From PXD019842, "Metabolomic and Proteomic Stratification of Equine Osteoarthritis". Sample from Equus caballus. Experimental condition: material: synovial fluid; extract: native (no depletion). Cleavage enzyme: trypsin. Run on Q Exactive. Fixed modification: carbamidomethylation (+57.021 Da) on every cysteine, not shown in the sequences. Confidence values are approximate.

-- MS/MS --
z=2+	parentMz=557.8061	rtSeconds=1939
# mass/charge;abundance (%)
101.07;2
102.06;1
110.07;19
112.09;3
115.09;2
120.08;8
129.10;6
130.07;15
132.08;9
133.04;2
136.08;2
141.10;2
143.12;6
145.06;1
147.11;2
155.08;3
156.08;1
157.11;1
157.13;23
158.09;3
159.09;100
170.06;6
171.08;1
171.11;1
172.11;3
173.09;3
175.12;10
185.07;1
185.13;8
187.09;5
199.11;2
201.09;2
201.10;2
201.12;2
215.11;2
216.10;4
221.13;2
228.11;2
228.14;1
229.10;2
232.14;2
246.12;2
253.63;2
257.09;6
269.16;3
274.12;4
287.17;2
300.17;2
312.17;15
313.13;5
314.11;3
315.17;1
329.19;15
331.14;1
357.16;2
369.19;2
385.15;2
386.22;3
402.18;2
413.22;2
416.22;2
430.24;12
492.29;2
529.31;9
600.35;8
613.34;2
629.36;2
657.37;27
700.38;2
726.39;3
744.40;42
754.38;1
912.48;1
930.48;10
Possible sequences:
#1 ALWSGAVTPGR | high, 99%
Calculated monoisotopic mass: 1113.5931 Da | Matched intensity: 71% | Cleavages seen: 9 of 10 | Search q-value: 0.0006 | Protein's organism: Equus caballus | Observed mass: 1113.598 Da | Order taken from the database: A1-L2
Assignments: {"immonium W": 159.09, "y8": 744.40, "y7": 657.37, "a2": 157.13, "y3": 329.19, "y3-NH3": 312.17, "y4": 430.24, "y1": 175.12, "y9": 930.48, "y5": 529.31, "b2": 185.13, "y6": 600.35, "int(AV-CO)": 143.12, "int(WSG-H2O)": 313.13, "int(WS)": 274.12, "int(SGA)": 216.10, "y1-NH3": 158.09, "immonium R-NH3": 112.09, "int(PG)": 155.08, "y8-H2O": 726.39, "int(WS-CO)": 246.12, "int(TP)": 199.11, "y4-NH3": 413.22, "int(VT)": 201.12, "y2-NH3": 215.11, "y2": 232.14, "int(WSGA)": 402.18, "int(LW)": 300.17, "int(GAV)": 228.14, "int(SGAV)": 315.17, "y1-H2O": 157.11, "int(SG)": 145.06, "int(AV)": 171.11, "int(WSG)": 331.14, "y9-H2O": 912.48}